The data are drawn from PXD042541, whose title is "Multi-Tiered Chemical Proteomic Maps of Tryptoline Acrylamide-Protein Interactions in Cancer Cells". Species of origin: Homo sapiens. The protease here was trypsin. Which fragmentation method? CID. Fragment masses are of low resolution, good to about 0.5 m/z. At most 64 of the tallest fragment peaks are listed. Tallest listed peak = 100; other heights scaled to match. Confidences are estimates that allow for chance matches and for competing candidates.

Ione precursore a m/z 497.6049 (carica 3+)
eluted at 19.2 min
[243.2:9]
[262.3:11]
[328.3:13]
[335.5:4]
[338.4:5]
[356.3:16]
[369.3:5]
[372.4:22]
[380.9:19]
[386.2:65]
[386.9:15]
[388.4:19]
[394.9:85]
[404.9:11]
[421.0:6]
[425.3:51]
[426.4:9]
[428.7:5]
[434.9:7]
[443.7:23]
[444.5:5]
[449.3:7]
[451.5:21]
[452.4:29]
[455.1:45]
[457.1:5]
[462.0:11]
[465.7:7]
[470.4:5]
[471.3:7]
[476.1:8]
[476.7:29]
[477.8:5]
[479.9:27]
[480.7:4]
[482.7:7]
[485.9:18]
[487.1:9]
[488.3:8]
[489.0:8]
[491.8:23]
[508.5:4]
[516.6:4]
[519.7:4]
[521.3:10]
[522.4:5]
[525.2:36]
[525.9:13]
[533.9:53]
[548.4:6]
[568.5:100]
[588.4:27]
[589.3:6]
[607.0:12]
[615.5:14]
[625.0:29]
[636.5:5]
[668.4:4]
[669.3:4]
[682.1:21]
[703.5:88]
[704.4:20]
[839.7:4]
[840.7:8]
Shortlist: {"GANLK(+304.21)DYYSR": "secure"}
Formula: C60[13C]7H104N16[15N]2O20
Theoretical neutral mass: 1489.7850 Da
Precursor mass error: +5.3 ppm
Matched intensity: 56%
Bonds covered: 7 of 9
Protein match: ATP-dependent RNA helicase A (DHX9, Q08211)
Neutral mass: 1489.793 Da
Fragment annotation: 568.5 [y6(2+)], 703.5 [y5], 394.9 [b5(2+)], 533.9 [b7(2+)], 425.3 [y3], 455.1 [y8(3+)], 452.4 [b6(2+)], 625.0 [y7(2+)], 588.4 [y4], 491.8 [precursor-H2O(3+)], 682.1 [y8(2+)], 704.4 [y5+i], 356.3 [b4], 615.5 [b8(2+)], 328.3 [a4], 262.3 [y2], 243.2 [b3], 426.4 [y3+i], 589.3 [y4+i]